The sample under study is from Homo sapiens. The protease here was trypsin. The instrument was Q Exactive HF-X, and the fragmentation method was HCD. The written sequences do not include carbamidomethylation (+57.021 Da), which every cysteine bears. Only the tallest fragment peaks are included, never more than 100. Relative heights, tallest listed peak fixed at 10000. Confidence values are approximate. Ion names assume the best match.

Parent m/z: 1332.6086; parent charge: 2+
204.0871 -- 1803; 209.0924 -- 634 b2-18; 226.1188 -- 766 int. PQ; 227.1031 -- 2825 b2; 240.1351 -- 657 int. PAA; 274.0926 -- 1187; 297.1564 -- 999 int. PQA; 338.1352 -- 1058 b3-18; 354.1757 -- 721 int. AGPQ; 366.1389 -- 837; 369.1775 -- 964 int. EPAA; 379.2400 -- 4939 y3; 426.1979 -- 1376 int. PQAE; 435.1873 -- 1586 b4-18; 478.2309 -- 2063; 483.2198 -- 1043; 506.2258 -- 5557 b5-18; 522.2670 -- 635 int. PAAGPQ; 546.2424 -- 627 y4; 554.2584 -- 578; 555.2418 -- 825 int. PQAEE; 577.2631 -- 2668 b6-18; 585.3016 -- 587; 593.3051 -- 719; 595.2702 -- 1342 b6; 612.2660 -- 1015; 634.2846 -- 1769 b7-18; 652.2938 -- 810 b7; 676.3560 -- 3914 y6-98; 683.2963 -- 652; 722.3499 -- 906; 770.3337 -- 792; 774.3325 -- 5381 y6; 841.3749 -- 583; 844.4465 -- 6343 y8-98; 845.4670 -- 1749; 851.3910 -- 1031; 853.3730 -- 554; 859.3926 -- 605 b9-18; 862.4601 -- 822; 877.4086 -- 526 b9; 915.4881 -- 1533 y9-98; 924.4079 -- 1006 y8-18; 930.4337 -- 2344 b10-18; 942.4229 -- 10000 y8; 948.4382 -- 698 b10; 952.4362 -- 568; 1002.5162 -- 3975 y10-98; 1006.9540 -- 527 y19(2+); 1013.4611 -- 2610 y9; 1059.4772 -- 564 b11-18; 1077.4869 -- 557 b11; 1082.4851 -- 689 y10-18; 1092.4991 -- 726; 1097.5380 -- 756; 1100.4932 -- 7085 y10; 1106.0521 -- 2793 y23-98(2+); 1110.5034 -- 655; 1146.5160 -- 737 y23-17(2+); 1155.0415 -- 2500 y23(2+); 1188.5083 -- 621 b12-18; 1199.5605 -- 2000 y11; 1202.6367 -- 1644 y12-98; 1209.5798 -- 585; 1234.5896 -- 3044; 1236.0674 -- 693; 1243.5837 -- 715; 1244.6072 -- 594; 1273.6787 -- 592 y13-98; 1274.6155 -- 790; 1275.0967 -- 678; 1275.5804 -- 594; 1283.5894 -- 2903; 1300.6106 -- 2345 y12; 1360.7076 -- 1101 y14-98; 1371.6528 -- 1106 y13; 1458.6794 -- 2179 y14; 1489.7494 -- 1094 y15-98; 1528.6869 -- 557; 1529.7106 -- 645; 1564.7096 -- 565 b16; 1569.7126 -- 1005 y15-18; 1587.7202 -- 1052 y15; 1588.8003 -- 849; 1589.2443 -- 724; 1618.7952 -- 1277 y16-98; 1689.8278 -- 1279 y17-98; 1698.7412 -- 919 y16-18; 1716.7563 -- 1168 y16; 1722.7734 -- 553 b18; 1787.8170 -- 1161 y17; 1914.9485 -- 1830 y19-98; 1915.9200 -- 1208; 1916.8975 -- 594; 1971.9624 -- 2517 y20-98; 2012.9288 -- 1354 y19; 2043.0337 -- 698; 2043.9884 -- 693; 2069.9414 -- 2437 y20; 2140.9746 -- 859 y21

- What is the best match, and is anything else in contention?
  EPEPAAGPQAEESATVSAPAPMS(+79.97)PTR(+6.02)
Estimated probability: 99%

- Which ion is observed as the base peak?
  At m/z 942.4229: y8, corresponding to the last 8 residues (PAPMSPTR), charge 1+.

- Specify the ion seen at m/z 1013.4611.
  m/z 1013.4611, ion y9, the last 9 residues (APAPMSPTR), charge 1+.